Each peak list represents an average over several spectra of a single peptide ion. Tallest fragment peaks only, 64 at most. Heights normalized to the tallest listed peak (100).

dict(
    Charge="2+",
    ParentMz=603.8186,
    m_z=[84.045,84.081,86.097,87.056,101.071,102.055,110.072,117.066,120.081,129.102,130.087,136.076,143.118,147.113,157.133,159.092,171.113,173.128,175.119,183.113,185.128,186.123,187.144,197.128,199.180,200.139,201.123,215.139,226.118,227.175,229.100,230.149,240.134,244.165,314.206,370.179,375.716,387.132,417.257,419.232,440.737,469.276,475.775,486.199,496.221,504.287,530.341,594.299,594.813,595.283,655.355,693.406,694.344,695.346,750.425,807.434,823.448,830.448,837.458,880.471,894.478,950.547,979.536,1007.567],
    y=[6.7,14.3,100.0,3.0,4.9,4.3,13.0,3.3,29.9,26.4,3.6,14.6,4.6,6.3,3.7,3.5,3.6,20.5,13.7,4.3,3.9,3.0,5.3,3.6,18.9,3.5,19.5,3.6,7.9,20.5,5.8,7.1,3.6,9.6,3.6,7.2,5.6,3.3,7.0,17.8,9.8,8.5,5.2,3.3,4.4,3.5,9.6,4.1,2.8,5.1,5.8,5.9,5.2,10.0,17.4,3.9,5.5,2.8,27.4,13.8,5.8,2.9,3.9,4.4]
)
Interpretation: C[Pyro-carbamidomethyl]LLSGYINKR [firm, 99%]
Mods: cyclised carbamidomethylation on C1
Calculated monoisotopic mass: 1205.6227 Da
Backbone bonds with an ion: 7 of 9
Source protein: tRNA hydroxylation protein P (trhP, P76403)
Residues: 177-186
Residues whose order the peaks leave open: C1-L2, N8-K9
Marked peaks: y1 at 175.119, y3 at 417.257, y4 at 530.341, y5 at 693.406, y6 at 750.425, y6²⁺ at 375.716, y7 at 837.458, y7²⁺ at 419.232, y8 at 950.547, y8²⁺ at 475.775, b3 at 370.179, b5-H2O at 496.221, a2 at 229.100, parent-H2O²⁺ at 594.813, internal LS-CO at 173.128, internal LS-H2O at 183.113, internal LL-CO at 199.180, internal LS at 201.123, internal LL at 227.175, internal LLS at 314.206, imm K-NH3 at 84.081, imm L/I at 86.097, imm N at 87.056, imm Y at 136.076

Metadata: Species sampled: Escherichia coli. The peptide ions were fragmented by HCD.